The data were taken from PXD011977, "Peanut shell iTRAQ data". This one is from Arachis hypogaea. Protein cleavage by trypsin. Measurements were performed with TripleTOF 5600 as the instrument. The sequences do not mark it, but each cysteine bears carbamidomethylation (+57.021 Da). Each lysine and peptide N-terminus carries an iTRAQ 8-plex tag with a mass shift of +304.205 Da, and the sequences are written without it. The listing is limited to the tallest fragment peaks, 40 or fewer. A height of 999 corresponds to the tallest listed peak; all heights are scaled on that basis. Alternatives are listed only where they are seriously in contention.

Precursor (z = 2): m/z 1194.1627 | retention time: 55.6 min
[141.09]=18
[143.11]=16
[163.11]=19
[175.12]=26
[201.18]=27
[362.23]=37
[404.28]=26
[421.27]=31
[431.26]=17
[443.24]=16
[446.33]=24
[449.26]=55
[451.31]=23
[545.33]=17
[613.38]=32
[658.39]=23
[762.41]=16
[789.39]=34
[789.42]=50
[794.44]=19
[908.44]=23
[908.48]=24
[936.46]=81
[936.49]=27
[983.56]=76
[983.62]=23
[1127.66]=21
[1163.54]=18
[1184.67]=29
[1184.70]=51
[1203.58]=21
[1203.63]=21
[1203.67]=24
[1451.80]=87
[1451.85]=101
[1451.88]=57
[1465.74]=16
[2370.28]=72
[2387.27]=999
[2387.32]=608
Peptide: GSPNEFPGIGPTSALLWLAR [0.90]
Modifications: only the fixed ones | Elemental formula: C103[13C]7H171N28[15N]O30 | Monoisotopic mass: 2386.2952 Da | Error: +6.6 ppm | Explained intensity: 18% | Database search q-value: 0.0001 | Order not shown by the fragments: P3-E5, P7-I9, P11-L15, W17-A19
Fragment matches:
  1451.85 y14
  936.46 b6
  449.26 b2
  789.42 b5
  362.23 b1
  421.27 a2
  1184.67 y11
  175.12 y1
  908.48 a6
  658.39 y5
  1203.63 b9
  1127.66 y10
  431.26 b2-18
  545.33 y4